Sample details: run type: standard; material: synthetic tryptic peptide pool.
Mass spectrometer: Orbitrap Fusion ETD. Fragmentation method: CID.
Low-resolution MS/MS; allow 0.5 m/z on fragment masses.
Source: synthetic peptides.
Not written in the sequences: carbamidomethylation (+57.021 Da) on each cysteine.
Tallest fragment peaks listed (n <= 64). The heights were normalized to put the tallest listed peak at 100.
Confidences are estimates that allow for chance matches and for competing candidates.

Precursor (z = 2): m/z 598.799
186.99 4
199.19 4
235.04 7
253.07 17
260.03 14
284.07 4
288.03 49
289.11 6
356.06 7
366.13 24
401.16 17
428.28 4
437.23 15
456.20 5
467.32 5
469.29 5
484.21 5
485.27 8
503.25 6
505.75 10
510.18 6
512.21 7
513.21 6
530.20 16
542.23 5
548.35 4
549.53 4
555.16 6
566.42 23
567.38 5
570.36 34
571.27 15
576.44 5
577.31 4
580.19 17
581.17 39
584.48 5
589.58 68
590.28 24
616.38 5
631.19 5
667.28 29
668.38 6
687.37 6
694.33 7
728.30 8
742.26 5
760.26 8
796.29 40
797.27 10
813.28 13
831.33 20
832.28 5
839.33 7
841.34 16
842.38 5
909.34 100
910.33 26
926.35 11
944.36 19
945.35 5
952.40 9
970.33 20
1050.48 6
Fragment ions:
mz,ion
235.04,y2-H2O
253.07,y2
260.03,a2
288.03,b2
366.13,y3
401.16,b3
437.23,y4
512.21,b4-H2O
530.20,b4
566.42,y5
567.38,y5 isotope
589.58,p-H2O++
631.19,b5
667.28,y6
668.38,y6 isotope
742.26,b6-H2O
760.26,b6
796.29,y7
797.27,y7 isotope
813.28,b7-H2O
831.33,b7
832.28,b7 isotope
909.34,y8
910.33,y8 isotope
926.35,b8-H2O
944.36,b8
945.35,b8 isotope
Proposed peptide: TWLETEALPH
Confidence in the match: very strong, 99%
Formula: C55H81N13O17
Backbone bonds with an ion: 7 of 9
Observed mass: 1195.583 Da
Termini: one end was not made by the enzyme
Stretches of unproven order: T1-W2, P9-H10